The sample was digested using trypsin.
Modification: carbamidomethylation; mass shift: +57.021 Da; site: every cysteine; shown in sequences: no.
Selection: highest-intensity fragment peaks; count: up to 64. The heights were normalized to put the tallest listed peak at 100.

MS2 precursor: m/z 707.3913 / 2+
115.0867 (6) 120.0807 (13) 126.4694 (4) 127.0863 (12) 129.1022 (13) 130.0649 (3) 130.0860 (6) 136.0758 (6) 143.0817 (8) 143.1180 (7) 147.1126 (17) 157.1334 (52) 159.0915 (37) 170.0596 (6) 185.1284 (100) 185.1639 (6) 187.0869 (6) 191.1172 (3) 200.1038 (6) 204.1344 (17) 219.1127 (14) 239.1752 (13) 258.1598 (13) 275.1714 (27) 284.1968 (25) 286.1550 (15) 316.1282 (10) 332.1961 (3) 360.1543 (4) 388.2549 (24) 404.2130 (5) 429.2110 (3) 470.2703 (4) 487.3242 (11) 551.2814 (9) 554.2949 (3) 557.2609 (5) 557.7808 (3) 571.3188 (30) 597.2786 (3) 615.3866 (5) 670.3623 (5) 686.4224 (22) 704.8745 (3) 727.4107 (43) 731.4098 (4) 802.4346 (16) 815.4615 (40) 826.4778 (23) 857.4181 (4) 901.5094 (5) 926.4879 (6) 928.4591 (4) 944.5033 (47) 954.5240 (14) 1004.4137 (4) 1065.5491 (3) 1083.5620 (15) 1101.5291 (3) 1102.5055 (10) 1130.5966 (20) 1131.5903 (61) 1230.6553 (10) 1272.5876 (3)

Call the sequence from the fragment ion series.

Precursor record: m/z 707.3913 | charge 2+ | neutral mass 1412.768 Da.

y series, C-terminal residue first, counted from water plus a proton (19.018):
y1 147.1126: +128.0948 = K
y2 204.1344: +57.0218 = G
y3 275.1714: +71.0370 = A
y4 388.2549: +113.0835 = L/I
y5 487.3242: +99.0693 = V
y6 615.3866: +128.0624 = Q
y7 686.4224: +71.0358 = A
y8 815.4615: +129.0391 = E
y9 944.5033: +129.0418 = E
From the last y ion to the intact peptide (MH+): 469.27 = a gap, left open

b ions, from the N-terminus, starting at a proton (1.007):
b2 185.1284: +184.1211 = a gap that may be A + L/I (this step gives no order)
b3 284.1968: +99.0684 = V

The complement of y 944.5033 lies 186.08 from b 284.1968: W

Reading, N- to C-terminus: {184.1211}VWEEAQVLAGK (unresolved stretches are given as masses). Any L could be I.

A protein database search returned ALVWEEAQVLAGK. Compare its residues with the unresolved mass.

184.1211: AL, 184.121 by calculation
The peptide's calculated mass is 1412.766 Da.

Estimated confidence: 0.99
Peak labels: y1-H2O 129.1022, y1-NH3 130.0860, y1 147.1126, a2 157.1334, imm(W) 159.0915, b2 185.1284, internal-AQ 200.1038, y2 204.1344, internal-VW-CO 258.1598, y3 275.1714, b3 284.1968, internal-VW 286.1550, internal-WE 316.1282, y4 388.2549, y5 487.3242, y6 615.3866, y7 686.4224, y8 815.4615, y9-H2O 926.4879, y9 944.5033